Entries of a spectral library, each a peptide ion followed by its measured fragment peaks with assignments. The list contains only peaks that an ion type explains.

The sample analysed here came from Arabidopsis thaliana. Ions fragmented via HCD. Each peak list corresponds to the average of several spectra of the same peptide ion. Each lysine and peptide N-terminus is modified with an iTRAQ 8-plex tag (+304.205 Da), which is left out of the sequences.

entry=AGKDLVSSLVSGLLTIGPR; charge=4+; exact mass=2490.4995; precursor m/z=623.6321
312.167[1772] [y3-NH3];
329.192[1933] [y3];
376.246[1328] [b1];
442.277[1623] [y4];
490.799[9999] [b4++];
543.322[2863] [y5];
547.342[4465] [b5++];
631.396[911] [b7-H2O++];
656.418[1813] [y6];
674.907[2085] [b8-H2O++];
675.394[1034] [b8-NH3++];
683.901[1241] [b8++];
826.497[840] [y8];
913.545[1432] [y9]
$$$$
Chance of being right: 99%

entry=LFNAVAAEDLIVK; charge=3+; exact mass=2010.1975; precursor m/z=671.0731
143.081[1335] [int AA];
201.087[1503] [int AE];
245.077[1341] [int ED];
262.118[1231] [int FN];
305.209[1621] [tag ion];
316.113[1809] [int AED];
390.298[1011] [a1];
418.293[7553] [b1];
451.314[6274] [y1];
550.383[4636] [y2];
565.361[3152] [b2];
663.466[1125] [y3];
679.404[7817] [b3];
722.446[1633] [a4];
750.441[9999] [b4];
849.509[3340] [b5];
920.547[1792] [b6]
$$$$
Chance of being right: 99%

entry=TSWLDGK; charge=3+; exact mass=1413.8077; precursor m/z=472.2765
159.091[9999] [W immonium];
406.257[1965] [b1];
451.316[1185] [y1];
465.292[933] [a2];
475.278[3564] [b2-H2O];
493.289[3767] [b2];
508.337[2817] [y2];
623.362[2030] [y3];
651.375[1736] [a3]
$$$$
Chance of being right: 99%

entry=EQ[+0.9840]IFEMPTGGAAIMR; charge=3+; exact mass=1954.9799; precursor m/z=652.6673
102.054[1721] [E immonium];
104.052[2944] [M immonium];
158.092[806] [y1-NH3];
171.112[1527] [int PT-CO];
175.118[3903] [y1];
199.106[698] [int PT];
257.124[997] [int GGAA];
277.119[1069] [int FE];
289.132[1387] [y2-NH3];
305.210[442] [tag ion];
313.150[885] [int PTGG];
434.251[4179] [b1];
455.223[953] [int PTGGAA];
535.298[1617] [a2];
563.292[9999] [b2];
618.337[673] [y6];
648.378[1770] [a3];
675.357[3369] [y7];
676.376[6508] [b3];
776.406[3235] [y8];
795.449[763] [a4];
823.443[2318] [b4];
855.449[964] [y9-H2O];
873.457[5244] [y9];
952.485[1985] [b5]
$$$$
Chance of being right: 99%